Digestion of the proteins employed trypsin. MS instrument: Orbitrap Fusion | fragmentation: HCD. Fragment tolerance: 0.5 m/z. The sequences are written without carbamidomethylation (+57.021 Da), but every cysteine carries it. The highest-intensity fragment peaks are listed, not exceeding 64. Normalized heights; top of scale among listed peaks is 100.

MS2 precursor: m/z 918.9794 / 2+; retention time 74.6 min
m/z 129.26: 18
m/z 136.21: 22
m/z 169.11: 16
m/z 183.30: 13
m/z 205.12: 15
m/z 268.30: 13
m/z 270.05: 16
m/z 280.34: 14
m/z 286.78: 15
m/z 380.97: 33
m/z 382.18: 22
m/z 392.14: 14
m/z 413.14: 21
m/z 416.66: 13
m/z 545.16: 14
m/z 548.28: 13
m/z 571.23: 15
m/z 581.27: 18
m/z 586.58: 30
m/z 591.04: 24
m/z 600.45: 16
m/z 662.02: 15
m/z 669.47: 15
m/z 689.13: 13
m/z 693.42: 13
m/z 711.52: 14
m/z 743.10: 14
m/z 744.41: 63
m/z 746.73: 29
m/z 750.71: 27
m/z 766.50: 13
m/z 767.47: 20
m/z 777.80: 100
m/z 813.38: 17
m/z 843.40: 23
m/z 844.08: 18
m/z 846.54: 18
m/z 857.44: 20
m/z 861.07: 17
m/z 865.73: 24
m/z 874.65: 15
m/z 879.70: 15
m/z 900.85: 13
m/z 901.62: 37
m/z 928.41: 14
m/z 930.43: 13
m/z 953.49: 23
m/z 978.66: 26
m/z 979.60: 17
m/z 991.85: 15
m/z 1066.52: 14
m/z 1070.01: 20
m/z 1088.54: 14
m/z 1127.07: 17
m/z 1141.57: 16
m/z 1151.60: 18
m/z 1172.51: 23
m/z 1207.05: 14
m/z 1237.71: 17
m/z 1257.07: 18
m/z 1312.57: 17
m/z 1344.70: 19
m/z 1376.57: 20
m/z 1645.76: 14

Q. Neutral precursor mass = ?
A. Subtract 1.00728 from the m/z and multiply the result by 2: 1835.944 Da.

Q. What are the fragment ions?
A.
| m/z | ion |
|---|---|
| 586.58 | y5 |
| 744.41 | y7 |
| 978.66 | y9 |
| 1141.57 | y10 |
| 571.23 | y10²⁺ |
| 777.80 | y14²⁺ |
| 380.97 | b4 |
| 581.27 | b6 |
| 669.47 | y6-H2O |
| 136.21 | imm(Y) |
| 979.60 | y9 13C |

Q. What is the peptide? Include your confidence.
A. [Gln->pyro-Glu]-QTAPLSDYYAGTGLLRK
Estimated confidence: secure

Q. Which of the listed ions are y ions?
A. y5, y7, y9, y10 and y14.

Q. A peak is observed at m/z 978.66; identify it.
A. The ion y9 gives the peak at m/z 978.66; it corresponds to the last 9 residues (YAGTGLLRK), charge 1+.

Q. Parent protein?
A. Adenylate kinase (adk, A9W4R9), residues 157 to 173.